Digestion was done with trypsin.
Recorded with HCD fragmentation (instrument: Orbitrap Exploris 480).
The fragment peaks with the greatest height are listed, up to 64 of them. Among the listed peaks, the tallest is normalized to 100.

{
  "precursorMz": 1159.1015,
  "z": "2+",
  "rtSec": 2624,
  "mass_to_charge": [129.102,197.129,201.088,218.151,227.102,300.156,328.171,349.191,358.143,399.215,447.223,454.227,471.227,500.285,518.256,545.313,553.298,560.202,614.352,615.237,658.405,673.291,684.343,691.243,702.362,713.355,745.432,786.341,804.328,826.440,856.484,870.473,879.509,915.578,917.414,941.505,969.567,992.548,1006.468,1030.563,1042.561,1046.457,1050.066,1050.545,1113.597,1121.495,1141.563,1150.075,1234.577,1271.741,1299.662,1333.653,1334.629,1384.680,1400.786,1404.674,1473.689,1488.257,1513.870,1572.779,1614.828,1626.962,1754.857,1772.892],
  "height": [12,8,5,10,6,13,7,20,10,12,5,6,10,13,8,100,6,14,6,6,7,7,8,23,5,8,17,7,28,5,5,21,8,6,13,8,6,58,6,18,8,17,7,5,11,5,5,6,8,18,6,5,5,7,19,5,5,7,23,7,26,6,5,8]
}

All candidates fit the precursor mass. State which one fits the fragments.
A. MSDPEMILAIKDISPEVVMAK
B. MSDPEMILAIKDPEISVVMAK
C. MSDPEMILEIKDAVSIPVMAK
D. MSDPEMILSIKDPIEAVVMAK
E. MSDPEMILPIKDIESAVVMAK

It is C, MSDPEMILEIKDAVSIPVMAK. Totals of matched b and y ions: 13 for A, 13 for B, 21 for C, 13 for D and 13 for E.

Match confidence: near certain, 99%
Ions assigned:
- y5, 545.313
- y18++, 992.548
- b7, 804.328
- b6, 691.243
- y14, 1513.870
- y3, 349.191
- y13, 1400.786
- y12, 1271.741
- y10, 1030.563
- b9, 1046.457
- y7, 745.432
- b5, 560.202
- b8, 917.414
- y1-H2O, 129.102
- int PEMI, 471.227
- int PEM, 358.143
- y2, 218.151
- int PV, 197.129
- int PEMILE, 713.355
- b16, 1772.892
- y16++, 879.509
- int PVM, 328.171
- y19++, 1050.066
- y6, 658.405
- b14, 1572.779
- y15, 1626.962
- int PE, 227.102
- b13, 1473.689
- b16-H2O, 1754.857